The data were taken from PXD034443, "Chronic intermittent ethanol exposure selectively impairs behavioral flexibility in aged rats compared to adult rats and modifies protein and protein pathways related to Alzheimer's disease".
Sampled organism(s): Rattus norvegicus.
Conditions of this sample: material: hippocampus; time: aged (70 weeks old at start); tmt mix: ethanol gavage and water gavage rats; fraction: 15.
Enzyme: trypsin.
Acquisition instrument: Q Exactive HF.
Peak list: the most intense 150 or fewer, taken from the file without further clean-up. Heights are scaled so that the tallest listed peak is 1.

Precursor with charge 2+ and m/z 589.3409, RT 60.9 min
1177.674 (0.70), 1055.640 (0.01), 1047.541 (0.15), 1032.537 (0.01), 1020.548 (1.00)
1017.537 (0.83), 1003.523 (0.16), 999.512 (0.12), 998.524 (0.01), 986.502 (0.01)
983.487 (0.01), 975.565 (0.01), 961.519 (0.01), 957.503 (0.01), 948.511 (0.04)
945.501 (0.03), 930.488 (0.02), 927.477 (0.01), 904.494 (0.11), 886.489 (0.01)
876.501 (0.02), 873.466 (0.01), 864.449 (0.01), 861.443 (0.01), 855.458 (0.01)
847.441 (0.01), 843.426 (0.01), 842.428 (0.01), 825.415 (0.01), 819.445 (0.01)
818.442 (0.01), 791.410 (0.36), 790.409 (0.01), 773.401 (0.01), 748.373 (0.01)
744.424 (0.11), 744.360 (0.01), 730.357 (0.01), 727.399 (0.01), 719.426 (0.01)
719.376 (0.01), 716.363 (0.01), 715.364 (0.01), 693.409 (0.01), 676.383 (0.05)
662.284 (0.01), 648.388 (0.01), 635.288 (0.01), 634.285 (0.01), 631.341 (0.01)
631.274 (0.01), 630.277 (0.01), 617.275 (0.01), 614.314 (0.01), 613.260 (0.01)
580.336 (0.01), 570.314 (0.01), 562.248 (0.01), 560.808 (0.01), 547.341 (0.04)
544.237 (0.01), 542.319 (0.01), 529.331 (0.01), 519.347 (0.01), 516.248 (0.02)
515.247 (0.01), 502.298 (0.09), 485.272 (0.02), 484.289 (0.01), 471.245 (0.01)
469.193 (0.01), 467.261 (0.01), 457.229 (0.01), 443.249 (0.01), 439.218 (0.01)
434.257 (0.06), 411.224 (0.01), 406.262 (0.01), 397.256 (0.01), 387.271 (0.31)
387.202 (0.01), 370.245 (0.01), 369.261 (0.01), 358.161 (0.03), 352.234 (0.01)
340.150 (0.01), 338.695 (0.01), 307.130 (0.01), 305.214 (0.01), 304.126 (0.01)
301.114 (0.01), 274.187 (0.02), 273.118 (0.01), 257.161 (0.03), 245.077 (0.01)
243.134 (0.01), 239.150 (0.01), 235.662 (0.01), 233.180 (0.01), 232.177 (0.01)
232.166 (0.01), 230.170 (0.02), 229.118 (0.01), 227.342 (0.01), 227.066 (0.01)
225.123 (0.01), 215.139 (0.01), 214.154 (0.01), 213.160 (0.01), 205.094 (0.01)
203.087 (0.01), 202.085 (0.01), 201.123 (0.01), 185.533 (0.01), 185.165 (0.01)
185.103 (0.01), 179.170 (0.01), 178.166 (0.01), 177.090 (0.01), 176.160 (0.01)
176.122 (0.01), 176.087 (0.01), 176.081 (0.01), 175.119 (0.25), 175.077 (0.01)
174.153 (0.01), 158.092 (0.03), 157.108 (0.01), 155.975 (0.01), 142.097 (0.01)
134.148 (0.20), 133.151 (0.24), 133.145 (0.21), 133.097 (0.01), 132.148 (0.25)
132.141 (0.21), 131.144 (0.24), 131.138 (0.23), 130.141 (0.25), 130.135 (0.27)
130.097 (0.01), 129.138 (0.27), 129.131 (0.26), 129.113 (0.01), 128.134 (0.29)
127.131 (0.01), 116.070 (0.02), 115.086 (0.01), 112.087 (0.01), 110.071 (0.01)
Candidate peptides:
1. [+304.2071]-ELEDLVR, 0.99
Chemical formula: C45[13C]7H89N11[15N]2O17; Calculated mass: 1176.6675 Da; Protein match: NAD-dependent protein deacetylase sirtuin-2 (Sirt2, Q5RJQ4); Residues: 302-308; Species: Rattus norvegicus
Labelled peaks:
| m/z | ion |
|---|---|
| 175.119 | y(1) |
| 274.187 | y(2) |
| 387.271 | y(3) |
| 502.298 | y(4) |
| 631.341 | y(5) |
| 744.424 | y(6) |
| 434.257 | b(1) |
| 547.341 | b(2) |
| 676.383 | b(3) |
| 791.410 | b(4) |
| 904.494 | b(5) |
| 157.108 | y(1)-18 |
| 158.092 | y(1)-17 |
| 257.161 | y(2)-17 |
| 369.261 | y(3)-18 |
| 370.245 | y(3)-17 |
| 484.289 | y(4)-18 |
| 485.272 | y(4)-17 |
| 614.314 | y(5)-17 |
| 727.399 | y(6)-17 |
| 529.331 | b(2)-18 |
| 773.401 | b(4)-18 |
| 886.489 | b(5)-18 |
| 406.262 | a(1) |
| 519.347 | a(2) |
| 648.388 | a(3) |
| 876.501 | a(5) |
| 580.336 | p-18^2+ |
| 1177.674 | p |
| 340.150 | int. LED-18 |
| 358.161 | int. LED |
| 457.229 | int. EDLV |
| 471.245 | int. LEDL |
| 112.087 | imm R-17 |
| 129.113 | imm R |
| 305.214 | tag ion |
| 127.131 | tag reporter |
| 128.134 | tag reporter |
| 129.131 | tag reporter |
| 129.138 | tag reporter |
| 130.135 | tag reporter |
| 130.141 | tag reporter |
| 131.138 | tag reporter |
| 131.144 | tag reporter |
| 132.141 | tag reporter |
| 132.148 | tag reporter |
| 133.145 | tag reporter |
| 133.151 | tag reporter |
| 134.148 | tag reporter |
| 176.122 | y(1) isotope |